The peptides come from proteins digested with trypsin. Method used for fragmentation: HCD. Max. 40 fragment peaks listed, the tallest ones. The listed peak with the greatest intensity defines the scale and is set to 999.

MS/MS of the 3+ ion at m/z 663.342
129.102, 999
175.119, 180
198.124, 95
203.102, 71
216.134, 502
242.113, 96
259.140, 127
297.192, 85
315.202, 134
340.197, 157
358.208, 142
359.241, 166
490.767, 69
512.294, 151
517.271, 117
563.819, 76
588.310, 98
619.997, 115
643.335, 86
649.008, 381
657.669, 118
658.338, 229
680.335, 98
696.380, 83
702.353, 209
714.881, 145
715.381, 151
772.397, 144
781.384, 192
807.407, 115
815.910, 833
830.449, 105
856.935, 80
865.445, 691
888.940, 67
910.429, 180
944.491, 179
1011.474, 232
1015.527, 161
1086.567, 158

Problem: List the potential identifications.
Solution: [Carbamyl]-SKVSDLTQAANKNNDALR 99%

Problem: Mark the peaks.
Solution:
175.119 y1
359.241 y3
588.310 y5
702.353 y6
830.449 y7
944.491 y8
1015.527 y9
1086.567 y10
658.338 y12++
714.881 y13++
772.397 y14++
815.910 y15++
865.445 y16++
619.997 y17+++
259.140 b2
358.208 b3
856.935 y16-NH3++
242.113 b2-NH3
340.197 b3-H2O
657.669 precursor-NH3+++
297.192 internal-KVS-H2O
315.202 internal-KVS
715.381 y13++ iso1